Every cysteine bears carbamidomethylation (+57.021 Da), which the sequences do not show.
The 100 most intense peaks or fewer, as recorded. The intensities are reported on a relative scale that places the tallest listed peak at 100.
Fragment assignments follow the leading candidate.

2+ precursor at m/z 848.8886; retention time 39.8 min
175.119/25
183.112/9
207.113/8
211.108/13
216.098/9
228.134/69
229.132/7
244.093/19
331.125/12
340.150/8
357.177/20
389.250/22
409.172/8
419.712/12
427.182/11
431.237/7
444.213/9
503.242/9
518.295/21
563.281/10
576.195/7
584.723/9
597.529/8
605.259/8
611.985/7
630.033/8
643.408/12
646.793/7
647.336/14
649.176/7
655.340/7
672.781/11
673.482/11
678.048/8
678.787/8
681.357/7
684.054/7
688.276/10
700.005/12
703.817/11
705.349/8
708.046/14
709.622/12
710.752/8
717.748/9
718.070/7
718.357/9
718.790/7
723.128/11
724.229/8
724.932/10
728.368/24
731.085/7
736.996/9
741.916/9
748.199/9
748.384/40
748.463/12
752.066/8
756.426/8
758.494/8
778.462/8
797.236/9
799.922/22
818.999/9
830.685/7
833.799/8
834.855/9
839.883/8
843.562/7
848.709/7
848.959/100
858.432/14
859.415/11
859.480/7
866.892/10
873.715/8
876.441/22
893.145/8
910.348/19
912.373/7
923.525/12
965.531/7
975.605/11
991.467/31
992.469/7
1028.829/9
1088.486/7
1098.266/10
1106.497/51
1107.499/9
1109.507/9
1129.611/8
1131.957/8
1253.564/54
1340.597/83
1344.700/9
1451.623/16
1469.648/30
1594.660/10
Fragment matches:
m/z 1340.597: y11
m/z 228.134: b2
m/z 1253.564: y10
m/z 1106.497: y9
m/z 748.384: y6
m/z 991.467: y8
m/z 1469.648: y12
m/z 175.119: y1
m/z 389.250: y3
m/z 876.441: y7
m/z 518.295: y4
m/z 357.177: b3
m/z 244.093: internal NE
m/z 1451.623: y12-H2O
m/z 858.432: y7-H2O
m/z 647.336: y5
m/z 211.108: b2-NH3
m/z 331.125: internal NES
m/z 859.415: y7-NH3
m/z 427.182: b4-NH3
m/z 1107.499: y9 isotope
m/z 216.098: internal NE-CO
m/z 444.213: b4
m/z 340.150: b3-NH3
m/z 839.883: precursor-H2O 2+
m/z 992.469: y8 isotope
m/z 1088.486: y9-H2O
Top candidate: LNESFDDQTEETLR [high, 99%]
Chemical formula: C70H109N19O30
Monoisotopic mass: 1695.7588 Da
Mass error: +2.3 ppm
Cleavages seen: 11 of 13
From protein: Microtubule-binding protein (TGME49_249990, A0A125YQ73)
Protein positions: 187-200
Species: Toxoplasma gondii

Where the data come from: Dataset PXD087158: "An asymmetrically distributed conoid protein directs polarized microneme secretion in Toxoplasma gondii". Origin (species): Toxoplasma gondii ME49. Recorded for this sample: extract: streptavidin enrichment of biotinylated proteins, in-gel tryptic digest. Digestion of the proteins employed trypsin.